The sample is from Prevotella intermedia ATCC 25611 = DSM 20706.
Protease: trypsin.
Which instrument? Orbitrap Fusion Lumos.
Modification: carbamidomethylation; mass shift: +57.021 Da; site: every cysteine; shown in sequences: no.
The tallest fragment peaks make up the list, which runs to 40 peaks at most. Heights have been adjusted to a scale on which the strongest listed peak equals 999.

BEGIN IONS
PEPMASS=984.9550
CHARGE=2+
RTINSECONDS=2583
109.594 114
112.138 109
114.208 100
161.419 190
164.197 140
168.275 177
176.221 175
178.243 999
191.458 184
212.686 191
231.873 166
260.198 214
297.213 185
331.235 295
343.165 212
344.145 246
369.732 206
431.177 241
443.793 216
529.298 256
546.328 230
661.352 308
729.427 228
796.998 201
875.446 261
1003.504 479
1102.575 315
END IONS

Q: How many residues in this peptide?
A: Length: 18 residues.

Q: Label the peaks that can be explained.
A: 260.198 = y2 +LK, 331.235 = y3 +A, 546.328 = y5 +QS, 661.352 = y6 +D, 875.446 = y8 +DV, 1003.504 = y9 +Q, 1102.575 = y10 +V, 344.145 = b3 +DDI, 431.177 = b4 +S, 529.298 = y5-NH3

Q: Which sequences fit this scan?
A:
1) DDISSADYVQDVDQSALK, probability 99%

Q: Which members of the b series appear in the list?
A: b3 and b4.

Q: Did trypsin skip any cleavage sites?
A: No site was missed.

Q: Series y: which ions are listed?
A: y2, y3, y5, y6, y8, y9 and y10.

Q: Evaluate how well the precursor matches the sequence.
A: Expected m/z 984.9553; deviation -0.3 ppm.